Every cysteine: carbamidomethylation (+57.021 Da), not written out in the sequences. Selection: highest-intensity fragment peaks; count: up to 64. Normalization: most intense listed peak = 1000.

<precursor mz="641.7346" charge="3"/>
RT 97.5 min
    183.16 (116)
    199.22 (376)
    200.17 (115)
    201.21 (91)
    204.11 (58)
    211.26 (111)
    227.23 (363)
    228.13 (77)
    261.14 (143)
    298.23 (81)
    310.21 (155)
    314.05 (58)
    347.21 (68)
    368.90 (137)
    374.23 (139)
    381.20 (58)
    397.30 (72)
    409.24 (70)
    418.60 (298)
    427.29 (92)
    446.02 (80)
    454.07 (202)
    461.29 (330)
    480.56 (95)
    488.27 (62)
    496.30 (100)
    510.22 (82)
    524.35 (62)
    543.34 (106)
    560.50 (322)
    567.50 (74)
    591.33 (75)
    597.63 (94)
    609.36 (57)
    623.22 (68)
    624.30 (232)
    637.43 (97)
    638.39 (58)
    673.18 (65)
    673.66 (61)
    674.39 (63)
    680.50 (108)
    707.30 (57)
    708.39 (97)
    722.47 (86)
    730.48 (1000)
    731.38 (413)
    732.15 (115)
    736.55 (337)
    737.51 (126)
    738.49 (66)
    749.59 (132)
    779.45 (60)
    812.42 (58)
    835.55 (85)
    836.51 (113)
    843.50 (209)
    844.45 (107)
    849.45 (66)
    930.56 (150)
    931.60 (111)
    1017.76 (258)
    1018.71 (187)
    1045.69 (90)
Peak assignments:
- y2, 204.11
- y3, 261.14
- y4, 374.23
- y5, 461.29
- y6, 560.50
- y8, 730.48
- y9, 843.50
- y10, 930.56
- y11, 1017.76
- b2, 227.23
- b4, 427.29
- b5, 524.35
- b6, 637.43
- b7, 736.55
- b7++, 368.90
- b8, 835.55
- b12++, 597.63
- y6-NH3, 543.34
- b4-H2O, 409.24
- a2, 199.22
- y8 M+1, 731.38
- b7 M+1, 737.51
- y9 M+1, 844.45
- y10 M+1, 931.60
- y11 M+1, 1018.71
Top candidate: ILLSPLVVASSLGLVSLGGK (confident, 99%)
Modifications: none
Molecular formula: C89H159N21O25
Theoretical neutral mass: 1922.1816 Da
Precursor error: +0.2 ppm
Share of listed intensity explained: 59%
Bonds covered: 15 of 19
Protein match: Serpin H1 (Serpinh1, P19324)
Observed mass: 1922.182 Da

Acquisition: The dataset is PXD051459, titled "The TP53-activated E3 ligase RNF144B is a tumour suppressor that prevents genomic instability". Sample source (organism): Mus musculus. Recorded for this sample: material: oncogene-expressing (E1A, HRas G12V) mouse embryonic fibroblasts; genotype: control shRNA (Renilla); medium: DMEM with 10% FBS. The protein sample was treated with trypsin for digestion. Instrument: Orbitrap Eclipse (fragmentation by HCD). The fragment scans are low resolution (about ±0.5 m/z).